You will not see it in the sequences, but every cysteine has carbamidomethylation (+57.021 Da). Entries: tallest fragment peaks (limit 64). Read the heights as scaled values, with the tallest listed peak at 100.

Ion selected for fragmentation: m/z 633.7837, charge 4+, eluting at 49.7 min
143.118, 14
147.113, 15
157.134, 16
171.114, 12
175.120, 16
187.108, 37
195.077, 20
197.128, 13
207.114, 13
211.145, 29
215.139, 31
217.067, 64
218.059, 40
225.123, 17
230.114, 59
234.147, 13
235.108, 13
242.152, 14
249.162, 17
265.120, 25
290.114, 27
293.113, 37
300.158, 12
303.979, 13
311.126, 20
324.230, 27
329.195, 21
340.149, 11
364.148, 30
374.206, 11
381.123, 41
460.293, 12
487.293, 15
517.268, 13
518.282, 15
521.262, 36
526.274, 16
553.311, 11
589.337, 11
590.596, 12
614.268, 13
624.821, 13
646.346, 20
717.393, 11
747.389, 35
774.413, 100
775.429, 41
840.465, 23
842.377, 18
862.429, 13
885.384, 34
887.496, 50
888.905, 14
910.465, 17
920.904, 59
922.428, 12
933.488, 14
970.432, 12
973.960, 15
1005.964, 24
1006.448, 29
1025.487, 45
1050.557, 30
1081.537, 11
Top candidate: TQYEAVASSNM(+15.99)HEAEEWYRSK
Confidence: strong
Elemental formula: C108H158N30O39S
Monoisotopic mass: 2531.1023 Da
Matched intensity: 19%
Organism: Bos taurus
Neutral mass: 2531.106 Da
Order not fixed by the main ion series: T1-Q2, Y3-E4, S8-W17, Y18-R19
What each peak is: 920.904 (y15²⁺); 230.114 (b2); 885.384 (y14²⁺); 1005.964 (y17²⁺); 147.113 (y1); 973.960 (y17-CH4SO²⁺); 888.905 (y15-CH4SO²⁺); 234.147 (y2); 614.268 (y15³⁺); 970.432 (y16²⁺); 590.596 (y14³⁺); 553.311 (y4)
Likely interfering peptide: GCYIGQELTAR, charge 2, m/z 634.31; its peaks: 175.120 (y1); 218.059 (b2); 381.123 (b3); 589.337 (y5); 717.393 (y6); 774.413 (y7); 887.496 (y8); 1050.557 (y9)

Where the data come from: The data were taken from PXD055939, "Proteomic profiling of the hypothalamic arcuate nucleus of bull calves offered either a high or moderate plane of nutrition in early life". The sample was obtained from Bos taurus. Recorded for this sample: material: hypothalamic arcuate nucleus. Digestion protease: trypsin. For these measurements the instrument was Q Exactive HF and fragmentation was done by HCD.